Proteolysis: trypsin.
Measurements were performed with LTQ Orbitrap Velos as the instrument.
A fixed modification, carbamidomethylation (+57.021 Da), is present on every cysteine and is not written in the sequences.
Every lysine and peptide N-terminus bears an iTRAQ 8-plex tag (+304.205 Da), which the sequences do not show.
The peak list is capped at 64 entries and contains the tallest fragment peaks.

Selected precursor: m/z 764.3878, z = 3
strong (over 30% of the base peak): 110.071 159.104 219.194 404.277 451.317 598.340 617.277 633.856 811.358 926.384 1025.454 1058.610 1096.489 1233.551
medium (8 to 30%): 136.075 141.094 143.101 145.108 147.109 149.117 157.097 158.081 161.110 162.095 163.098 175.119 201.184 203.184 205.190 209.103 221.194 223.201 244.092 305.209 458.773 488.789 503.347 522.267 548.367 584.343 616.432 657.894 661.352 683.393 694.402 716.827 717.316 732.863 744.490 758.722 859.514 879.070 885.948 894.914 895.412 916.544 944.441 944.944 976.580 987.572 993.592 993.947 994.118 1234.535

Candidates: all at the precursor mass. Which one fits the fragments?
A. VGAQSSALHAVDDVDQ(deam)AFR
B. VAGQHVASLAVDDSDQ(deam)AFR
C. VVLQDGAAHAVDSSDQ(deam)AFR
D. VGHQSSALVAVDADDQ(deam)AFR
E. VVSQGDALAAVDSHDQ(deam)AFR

Option: C; peptide: VVLQDGAAHAVDSSDQ(deam)AFR. Matched b and y fragment ions: 4 for A, 5 for B, 22 for C, 4 for D and 6 for E.

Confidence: probable
Peak assignments: y1 +R at 175.119, y4 +Q(deam)AF at 522.267, y7 +SSD at 811.358, y8 +D at 926.384, y9 +V at 1025.454, y10 +A at 1096.489, y11 +H at 1233.551, y11^2+ at 617.277, y14^2+ +GAA at 716.827, y17^2+ +LQD at 894.914, y18^2+ +V at 944.441, b1 +V at 404.277, b2 +V at 503.347, b3 +L at 616.432, b4 +Q at 744.490, b5 +D at 859.514, b6 +G at 916.544, b7 +A at 987.572, b8 +A at 1058.610, b9^2+ +H at 598.340, b10^2+ +A at 633.856, b11^2+ +V at 683.393, prec-NH3^3+ at 758.722, int AH at 209.103, int QD at 244.092, immonium H at 110.071, y17^2+ isotope at 895.412, y18^2+ isotope at 944.944